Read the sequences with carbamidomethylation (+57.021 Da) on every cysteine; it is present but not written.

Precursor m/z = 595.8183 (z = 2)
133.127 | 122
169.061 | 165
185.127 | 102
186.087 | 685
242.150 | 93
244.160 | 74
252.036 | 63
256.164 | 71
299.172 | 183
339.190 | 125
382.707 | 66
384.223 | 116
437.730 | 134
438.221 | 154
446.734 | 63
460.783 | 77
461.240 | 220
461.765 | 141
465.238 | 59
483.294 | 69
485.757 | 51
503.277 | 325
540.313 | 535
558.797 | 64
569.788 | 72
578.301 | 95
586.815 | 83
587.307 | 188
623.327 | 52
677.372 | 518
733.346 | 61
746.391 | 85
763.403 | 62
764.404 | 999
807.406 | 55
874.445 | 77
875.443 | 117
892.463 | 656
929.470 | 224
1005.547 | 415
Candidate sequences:
* GQLQSHGVQAR(+10) (0.99)
Mods: a heavy SILAC label on R11; Monoisotopic mass: 1189.6191 Da; Error: +2.4 ppm; Intensity explained: 82%; Bonds covered: 9 of 10; Protein match: RNA-binding protein 10 (RBM10, P98175); Organism: Homo sapiens
Interpreted peaks: 169.061 is b2-NH3, 185.127 is y1, 186.087 is b2, 242.150 is int. QL, 256.164 is y2, 299.172 is b3, 339.190 is y6++, 382.707 is y7++, 384.223 is y3, 437.730 is y8-H2O++, 438.221 is y8-NH3++, 446.734 is y8++, 483.294 is y4, 503.277 is y9++, 540.313 is y5, 558.797 is y10-NH3++, 586.815 is prec-H2O++, 587.307 is prec-NH3++, 677.372 is y6, 746.391 is y7-H2O, 764.404 is y7, 807.406 is b8, 874.445 is y8-H2O, 875.443 is y8-NH3, 892.463 is y8, 1005.547 is y9

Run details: Sample origin: Homo sapiens. Sample conditions: strain: HEK293T; material: cells; extract: FLAG pull-down of PP7-tagged RNA. Proteins were proteolysed with trypsin. Acquisition: HCD on Orbitrap Fusion.